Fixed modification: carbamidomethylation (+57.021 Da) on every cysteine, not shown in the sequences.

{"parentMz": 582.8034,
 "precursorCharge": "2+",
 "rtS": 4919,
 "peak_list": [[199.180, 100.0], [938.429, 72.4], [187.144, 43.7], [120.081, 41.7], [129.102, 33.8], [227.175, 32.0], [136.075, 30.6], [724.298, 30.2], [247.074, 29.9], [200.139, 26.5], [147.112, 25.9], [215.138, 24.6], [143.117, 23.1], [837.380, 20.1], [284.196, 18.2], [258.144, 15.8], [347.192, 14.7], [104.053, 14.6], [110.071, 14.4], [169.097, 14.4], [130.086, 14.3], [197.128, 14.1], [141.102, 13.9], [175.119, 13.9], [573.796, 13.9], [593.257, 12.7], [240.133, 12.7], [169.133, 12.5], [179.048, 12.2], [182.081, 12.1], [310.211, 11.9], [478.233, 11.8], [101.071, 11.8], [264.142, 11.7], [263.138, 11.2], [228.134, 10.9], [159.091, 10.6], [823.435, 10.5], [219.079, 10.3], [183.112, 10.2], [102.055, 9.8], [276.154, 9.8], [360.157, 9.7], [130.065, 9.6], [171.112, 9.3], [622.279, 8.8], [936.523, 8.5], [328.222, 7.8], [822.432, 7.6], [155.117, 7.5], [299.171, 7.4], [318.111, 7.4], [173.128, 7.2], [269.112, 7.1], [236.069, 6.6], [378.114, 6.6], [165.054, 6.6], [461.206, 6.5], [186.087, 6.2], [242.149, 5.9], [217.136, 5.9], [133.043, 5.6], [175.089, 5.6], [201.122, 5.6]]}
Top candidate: LLTLMDMAEK - 99%
Intensity explained: 46%; Backbone bonds with an ion: 8 of 9; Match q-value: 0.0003; Residues the ladder does not order: none
Ions assigned: 147.112 y1; 276.154 y2; 347.192 y3; 478.233 y4; 593.257 y5; 724.298 y6; 837.380 y7; 938.429 y8; 227.175 b2; 328.222 b3; 129.102 y1-H2O; 130.086 y1-NH3; 258.144 y2-H2O; 461.206 y4-NH3; 310.211 b3-H2O; 199.180 a2; 573.796 precursor-H2O²⁺; 318.111 int(DMA); 360.157 int(LMD); 378.114 int(MDM); 102.055 imm E; 104.053 imm M

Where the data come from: Origin (species): Brugia malayi. Sample conditions: material: microfilariae; time: microfilariae; treatment: PNGase F deglycosylation in 18O water; extract: total tryptic peptides (no enrichment). The enzyme used for digestion was trypsin. Measured on Q Exactive (HCD).